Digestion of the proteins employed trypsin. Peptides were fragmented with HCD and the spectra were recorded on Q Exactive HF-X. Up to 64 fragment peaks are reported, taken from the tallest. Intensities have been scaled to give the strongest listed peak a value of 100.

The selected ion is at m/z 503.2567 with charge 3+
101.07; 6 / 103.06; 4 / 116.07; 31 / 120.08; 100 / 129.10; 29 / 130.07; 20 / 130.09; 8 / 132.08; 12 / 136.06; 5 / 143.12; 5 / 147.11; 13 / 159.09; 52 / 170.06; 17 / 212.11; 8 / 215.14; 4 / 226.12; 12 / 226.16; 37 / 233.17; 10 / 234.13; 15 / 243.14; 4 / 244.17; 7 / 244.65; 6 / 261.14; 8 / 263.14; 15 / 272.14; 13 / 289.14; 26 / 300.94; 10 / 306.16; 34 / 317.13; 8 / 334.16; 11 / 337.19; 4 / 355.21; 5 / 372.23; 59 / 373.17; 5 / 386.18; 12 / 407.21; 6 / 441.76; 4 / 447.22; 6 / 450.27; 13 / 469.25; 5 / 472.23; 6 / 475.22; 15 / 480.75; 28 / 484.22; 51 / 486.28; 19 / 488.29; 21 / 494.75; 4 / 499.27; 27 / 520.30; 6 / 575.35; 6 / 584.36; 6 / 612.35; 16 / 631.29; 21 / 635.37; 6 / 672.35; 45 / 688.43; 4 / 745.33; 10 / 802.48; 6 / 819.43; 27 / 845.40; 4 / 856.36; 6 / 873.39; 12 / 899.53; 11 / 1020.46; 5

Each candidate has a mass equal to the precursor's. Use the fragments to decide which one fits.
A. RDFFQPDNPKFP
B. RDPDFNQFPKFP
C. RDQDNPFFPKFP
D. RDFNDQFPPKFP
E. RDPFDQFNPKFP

Select B (RDPDFNQFPKFP).

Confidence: firm
Ions assigned: 120.08 (F immonium); 484.22 (b4); 116.07 (y1); 488.29 (y4); 631.29 (b5); 263.14 (y2); 272.14 (b2); 873.39 (b7); 745.33 (b6); 856.36 (b7-NH3); 101.07 (Q immonium); 635.37 (y5); 244.65 (y4²⁺); 373.17 (b6²⁺); 1020.46 (b8); 845.40 (a7)